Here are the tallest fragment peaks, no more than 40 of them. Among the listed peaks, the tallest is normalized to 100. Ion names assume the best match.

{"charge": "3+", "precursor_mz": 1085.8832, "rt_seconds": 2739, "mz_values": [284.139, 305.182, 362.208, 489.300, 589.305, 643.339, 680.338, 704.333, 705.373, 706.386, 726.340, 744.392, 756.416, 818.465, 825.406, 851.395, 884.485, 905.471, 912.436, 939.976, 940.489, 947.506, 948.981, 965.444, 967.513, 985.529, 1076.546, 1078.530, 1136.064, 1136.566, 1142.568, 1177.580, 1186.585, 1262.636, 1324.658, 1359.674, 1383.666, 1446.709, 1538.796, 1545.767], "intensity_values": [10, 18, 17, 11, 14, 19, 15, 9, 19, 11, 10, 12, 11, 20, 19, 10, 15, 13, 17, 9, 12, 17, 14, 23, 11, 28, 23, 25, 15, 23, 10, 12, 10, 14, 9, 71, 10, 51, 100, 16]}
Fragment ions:
284.139: internal PW
305.182: y3
489.300: y5
643.339: b6
680.338: y12 2+
705.373: y7
756.416: b7
818.465: y8
884.485: b8
905.471: b17 2+
939.976: b18-H2O 2+
940.489: b18-NH3 2+
947.506: y9
948.981: b18 2+
967.513: b9-H2O
985.529: b9
1076.546: y10
1078.530: y20-H2O 2+
1136.064: y21 2+
1136.566: y21 2+ isotope
1177.580: y22-H2O 2+
1186.585: y22 2+
1262.636: y11
1359.674: y12
1446.709: y13
1545.767: y14
Possible sequences:
- LSANKELQTPAKENGEVSPWEELSEALSAK, fairly confident, 90%
PTMs: none | Molecular formula: C141H227N37O51 | Calculated mass: 3254.6307 Da

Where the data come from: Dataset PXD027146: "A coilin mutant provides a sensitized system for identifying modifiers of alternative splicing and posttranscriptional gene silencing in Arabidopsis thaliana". The sample derives from Arabidopsis thaliana. Conditions of this sample: strain: Col-0; material: seedlings; time: 2 weeks old. Enzyme: trypsin. The peptide ions were fragmented by HCD; the mass spectrometer was Q Exactive.